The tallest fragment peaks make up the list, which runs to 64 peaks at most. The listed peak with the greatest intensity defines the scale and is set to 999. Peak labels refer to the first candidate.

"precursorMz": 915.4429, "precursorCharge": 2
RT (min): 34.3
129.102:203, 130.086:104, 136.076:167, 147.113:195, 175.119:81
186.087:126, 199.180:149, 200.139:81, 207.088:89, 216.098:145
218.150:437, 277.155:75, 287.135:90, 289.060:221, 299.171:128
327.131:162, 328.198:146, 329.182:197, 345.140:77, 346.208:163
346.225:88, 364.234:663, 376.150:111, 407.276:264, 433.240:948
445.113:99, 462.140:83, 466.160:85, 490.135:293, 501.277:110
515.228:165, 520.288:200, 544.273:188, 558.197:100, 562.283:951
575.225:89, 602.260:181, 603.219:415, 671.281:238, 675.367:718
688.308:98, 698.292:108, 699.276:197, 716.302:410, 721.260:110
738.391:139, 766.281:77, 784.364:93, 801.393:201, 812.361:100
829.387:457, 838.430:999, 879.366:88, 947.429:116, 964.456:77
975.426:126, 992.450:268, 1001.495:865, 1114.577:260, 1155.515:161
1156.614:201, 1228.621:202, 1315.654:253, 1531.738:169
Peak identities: 147.113 -> y1 +K, 218.150 -> y2 +A, 346.208 -> y3 +Q, 433.240 -> y4 +S, 562.283 -> y5 +E, 675.367 -> y6 +I, 838.430 -> y7 +Y, 1001.495 -> y8 +Y, 1114.577 -> y9 +L, 1228.621 -> y10 +N, 1315.654 -> y11 +S, 364.234 -> b3 +LIH, 515.228 -> b4 +C[+47.9847], 602.260 -> b5 +S, 716.302 -> b6 +N, 829.387 -> b7 +L, 992.450 -> b8 +Y, 1155.515 -> b9 +Y, 129.102 -> y1-H2O, 130.086 -> y1-NH3, 200.139 -> y2-H2O, 328.198 -> y3-H2O, 329.182 -> y3-NH3, 544.273 -> y5-H2O, 346.225 -> b3-H2O, 698.292 -> b6-H2O, 699.276 -> b6-NH3, 812.361 -> b7-NH3, 975.426 -> b8-NH3, 199.180 -> a2, 688.308 -> a6, 801.393 -> a7, 964.456 -> a8, 216.098 -> int SQ, 277.155 -> int LY, 287.135 -> int SQA, 289.060 -> int HC[+47.9847], 327.131 -> int ESQ-H2O, 345.140 -> int ESQ, 466.160 -> int C[+47.9847]SNL, 490.135 -> int HC[+47.9847]SN, 136.076 -> imm(Y)
Putative peptide: LIHC[+47.9847]SNLYYIESQAK [90%]
Molecular formula: C80H124N20O27S
Share of listed intensity explained: 79%
Backbone bonds with an ion: 12 of 14
Precursor neutral mass: 1828.871 Da
Residues whose order the peaks leave open: L1-H3

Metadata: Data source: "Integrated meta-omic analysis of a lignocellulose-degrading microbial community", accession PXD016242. Sample details: organism: SEM1b microbial consortium (Ruminiclostridium thermocellum, Coprothermobacter proteolyticus, Methanothermobacter thermautotrophicus and others); material: cells from culture; medium: spruce cellulose medium; time: 23 h. Protease for the digest: trypsin. Precursors were fragmented using HCD; instrument: Q Exactive.